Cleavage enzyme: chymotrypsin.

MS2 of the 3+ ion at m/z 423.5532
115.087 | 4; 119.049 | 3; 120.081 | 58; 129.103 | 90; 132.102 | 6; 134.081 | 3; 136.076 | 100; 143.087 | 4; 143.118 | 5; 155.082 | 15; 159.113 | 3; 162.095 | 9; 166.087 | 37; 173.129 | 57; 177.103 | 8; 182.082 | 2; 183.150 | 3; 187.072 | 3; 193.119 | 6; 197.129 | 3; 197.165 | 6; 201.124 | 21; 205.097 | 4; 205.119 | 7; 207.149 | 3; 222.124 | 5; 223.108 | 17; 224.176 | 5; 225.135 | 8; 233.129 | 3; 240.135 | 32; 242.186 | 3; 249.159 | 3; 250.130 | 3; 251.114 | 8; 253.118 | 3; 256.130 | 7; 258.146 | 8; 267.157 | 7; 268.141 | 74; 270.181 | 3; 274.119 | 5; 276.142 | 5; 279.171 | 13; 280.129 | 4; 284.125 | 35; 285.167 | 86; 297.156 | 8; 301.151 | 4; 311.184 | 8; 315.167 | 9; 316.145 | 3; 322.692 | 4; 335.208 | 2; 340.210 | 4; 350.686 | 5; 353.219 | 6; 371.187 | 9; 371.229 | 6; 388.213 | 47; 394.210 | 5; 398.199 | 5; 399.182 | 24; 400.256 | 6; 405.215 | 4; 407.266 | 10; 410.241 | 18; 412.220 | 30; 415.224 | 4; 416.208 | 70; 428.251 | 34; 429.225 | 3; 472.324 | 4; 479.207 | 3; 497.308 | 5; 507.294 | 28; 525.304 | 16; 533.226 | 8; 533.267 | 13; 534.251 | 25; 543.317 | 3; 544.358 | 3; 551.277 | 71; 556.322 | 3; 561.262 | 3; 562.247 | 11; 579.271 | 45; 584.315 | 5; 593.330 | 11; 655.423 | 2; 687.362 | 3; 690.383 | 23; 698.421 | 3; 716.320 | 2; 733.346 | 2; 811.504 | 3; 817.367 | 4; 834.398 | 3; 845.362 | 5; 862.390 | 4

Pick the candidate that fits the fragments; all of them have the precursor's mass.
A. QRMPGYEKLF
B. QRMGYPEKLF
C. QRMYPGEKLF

(C)

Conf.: firm, 99%
Assignments:
120.08 → F immonium
134.08 → b2-H2O²⁺
136.08 → Y immonium
143.09 → b2²⁺
155.08 → int. PG
166.09 → y1
187.07 → int. GE
240.14 → int. EK-H2O
242.19 → int. KL
258.15 → int. EK
267.16 → b2-H2O
268.14 → b2-NH3
279.17 → y2
284.13 → int. PGE
285.17 → b2
297.16 → int. GEK-H2O
315.17 → int. GEK
353.22 → int. EKL-H2O
371.23 → int. EKL
388.21 → a3
398.20 → b3-H2O
399.18 → b3-NH3
407.27 → y3
412.22 → int. PGEK
416.21 → b3
428.25 → int. GEKL
525.30 → int. PGEKL
551.28 → a4
561.26 → b4-H2O
562.25 → b4-NH3
579.27 → b4
593.33 → y5
690.38 → y6
716.32 → b6-NH3
733.35 → b6
834.40 → a7
845.36 → b7-NH3
862.39 → b7